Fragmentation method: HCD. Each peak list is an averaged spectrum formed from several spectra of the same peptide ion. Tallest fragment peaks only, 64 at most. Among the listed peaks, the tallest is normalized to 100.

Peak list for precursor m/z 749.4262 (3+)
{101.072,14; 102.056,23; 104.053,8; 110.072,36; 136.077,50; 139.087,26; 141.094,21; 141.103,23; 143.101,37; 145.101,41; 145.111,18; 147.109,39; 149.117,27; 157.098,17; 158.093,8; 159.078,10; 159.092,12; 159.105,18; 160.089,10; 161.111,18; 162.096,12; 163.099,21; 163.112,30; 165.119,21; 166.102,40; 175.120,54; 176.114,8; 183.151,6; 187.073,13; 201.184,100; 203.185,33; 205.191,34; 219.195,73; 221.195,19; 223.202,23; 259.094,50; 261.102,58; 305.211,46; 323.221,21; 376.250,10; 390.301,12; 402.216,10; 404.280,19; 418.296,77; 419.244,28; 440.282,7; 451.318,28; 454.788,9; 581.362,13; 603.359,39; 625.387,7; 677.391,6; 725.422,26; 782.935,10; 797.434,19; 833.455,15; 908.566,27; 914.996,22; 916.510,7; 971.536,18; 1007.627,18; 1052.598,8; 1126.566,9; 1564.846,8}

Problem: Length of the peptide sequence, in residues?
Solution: 14 residues in total.

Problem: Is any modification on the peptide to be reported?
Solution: Modified: yes (an iTRAQ 8-plex tag on the N-terminus, deamidation on N4 and an iTRAQ 8-plex tag on K11).

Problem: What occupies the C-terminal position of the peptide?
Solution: That is arginine (R).

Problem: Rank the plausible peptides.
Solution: [iTRAQ8plex]-IYTN[Deamidated]AEELVGK[iTRAQ8plex]PFR (prob. 0.99)

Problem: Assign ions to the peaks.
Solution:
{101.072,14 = ?; 102.056,23 = imm(E); 104.053,8 = ?; 110.072,36 = ?; 136.077,50 = imm(Y); 139.087,26 = ?; 141.094,21 = ?; 141.103,23 = ?; 143.101,37 = ?; 145.101,41 = ?; 145.111,18 = ?; 147.109,39 = ?; 149.117,27 = ?; 157.098,17 = ?; 158.093,8 = y1-NH3+; 159.078,10 = ?; 159.092,12 = ?; 159.105,18 = ?; 160.089,10 = ?; 161.111,18 = ?; 162.096,12 = ?; 163.099,21 = ?; 163.112,30 = ?; 165.119,21 = ?; 166.102,40 = ?; 175.120,54 = y1+; 176.114,8 = ?; 183.151,6 = ?; 187.073,13 = ?; 201.184,100 = ?; 203.185,33 = ?; 205.191,34 = ?; 219.195,73 = ?; 221.195,19 = ?; 223.202,23 = ?; 259.094,50 = ?; 261.102,58 = ?; 305.211,46 = intact tag; 323.221,21 = ?; 376.250,10 = ?; 390.301,12 = a1+; 402.216,10 = y3-NH3+; 404.280,19 = ?; 418.296,77 = b1+; 419.244,28 = y3+; 440.282,7 = ?; 451.318,28 = ?; 454.788,9 = y5++; 581.362,13 = b2+; 603.359,39 = ?; 625.387,7 = y8++; 677.391,6 = ?; 725.422,26 = y10++; 782.935,10 = y11++; 797.434,19 = b4+; 833.455,15 = y12++; 908.566,27 = y5+; 914.996,22 = y13++; 916.510,7 = ?; 971.536,18 = ?; 1007.627,18 = y6+; 1052.598,8 = ?; 1126.566,9 = b7+; 1564.846,8 = y11+}

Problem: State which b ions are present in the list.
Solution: b1, b2, b4 and b7.

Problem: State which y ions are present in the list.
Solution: y1, y3, y5, y6, y8, y10, y11, y12 and y13.

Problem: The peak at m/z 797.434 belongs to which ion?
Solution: The peak at m/z 797.434 comes from b4+, that is, the first 4 residues (IYTN), charge 1+.

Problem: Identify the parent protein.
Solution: Outer membrane lipoprotein RcsF (rcsF, P69411), residues 51 to 64.